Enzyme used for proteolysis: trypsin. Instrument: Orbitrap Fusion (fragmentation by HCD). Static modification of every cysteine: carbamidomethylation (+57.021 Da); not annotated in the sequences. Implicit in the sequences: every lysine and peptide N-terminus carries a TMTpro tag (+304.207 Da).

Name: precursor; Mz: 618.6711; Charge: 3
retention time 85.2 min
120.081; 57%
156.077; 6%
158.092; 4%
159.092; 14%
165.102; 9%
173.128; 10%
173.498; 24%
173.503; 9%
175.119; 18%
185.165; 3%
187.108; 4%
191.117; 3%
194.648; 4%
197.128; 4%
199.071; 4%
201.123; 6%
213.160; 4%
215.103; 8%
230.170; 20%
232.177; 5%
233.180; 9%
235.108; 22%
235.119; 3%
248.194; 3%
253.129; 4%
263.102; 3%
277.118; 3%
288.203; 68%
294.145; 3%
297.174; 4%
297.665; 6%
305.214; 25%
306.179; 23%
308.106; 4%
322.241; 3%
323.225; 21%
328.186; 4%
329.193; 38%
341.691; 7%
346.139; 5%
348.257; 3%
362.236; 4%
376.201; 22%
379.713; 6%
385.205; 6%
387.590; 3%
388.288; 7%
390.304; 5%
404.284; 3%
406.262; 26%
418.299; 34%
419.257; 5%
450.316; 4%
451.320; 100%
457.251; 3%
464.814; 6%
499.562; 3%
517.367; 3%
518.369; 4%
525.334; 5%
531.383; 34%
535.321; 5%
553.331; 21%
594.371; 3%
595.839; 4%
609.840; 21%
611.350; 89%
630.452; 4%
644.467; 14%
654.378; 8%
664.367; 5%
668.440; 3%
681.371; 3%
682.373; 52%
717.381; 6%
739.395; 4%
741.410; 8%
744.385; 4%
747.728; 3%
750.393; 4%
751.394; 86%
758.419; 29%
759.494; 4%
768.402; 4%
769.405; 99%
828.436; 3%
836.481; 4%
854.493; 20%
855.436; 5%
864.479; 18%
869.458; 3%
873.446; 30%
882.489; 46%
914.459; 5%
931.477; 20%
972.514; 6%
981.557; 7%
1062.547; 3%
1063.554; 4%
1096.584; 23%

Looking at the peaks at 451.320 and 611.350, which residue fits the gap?
The gap is 160.030, which matches cysteine (C) with carbamidomethylation, residue mass 160.031.

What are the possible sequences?
* TFESLVDFCK (0.99)

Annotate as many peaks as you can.
120.081 [F immonium]; 173.128 [internal SL-CO]; 185.165 [internal LV-CO]; 187.108 [internal VD-CO]; 201.123 [internal SL]; 213.160 [internal LV]; 215.103 [internal VD]; 235.108 [internal DF-CO]; 263.102 [internal DF]; 277.118 [internal FE]; 297.665 [y2-NH3 2+]; 305.214 [intact tag]; 306.179 [y2 2+]; 308.106 [internal FC]; 328.186 [internal LVD]; 379.713 [y3 2+]; 406.262 [b1]; 451.320 [y1]; 525.334 [a2]; 535.321 [b2-H2O]; 553.331 [b2]; 611.350 [y2]; 654.378 [a3]; 664.367 [b3-H2O]; 682.373 [b3]; 741.410 [a4]; 751.394 [b4-H2O]; 758.419 [y3]; 769.405 [b4]; 854.493 [a5]; 855.436 [y4-H2O]; 864.479 [b5-H2O]; 873.446 [y4]; 882.489 [b5]; 972.514 [y5]; 981.557 [b6]; 1096.584 [b7]

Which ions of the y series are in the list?
y1, y2, y3, y4 and y5.

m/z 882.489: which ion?
That's b5 at m/z 882.489, in other words the first 5 residues (TFESL), charge 1+.

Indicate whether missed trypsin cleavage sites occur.
Count: 0.

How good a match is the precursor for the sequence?
By calculation the m/z is 618.6703, which means an error of +1.3 ppm.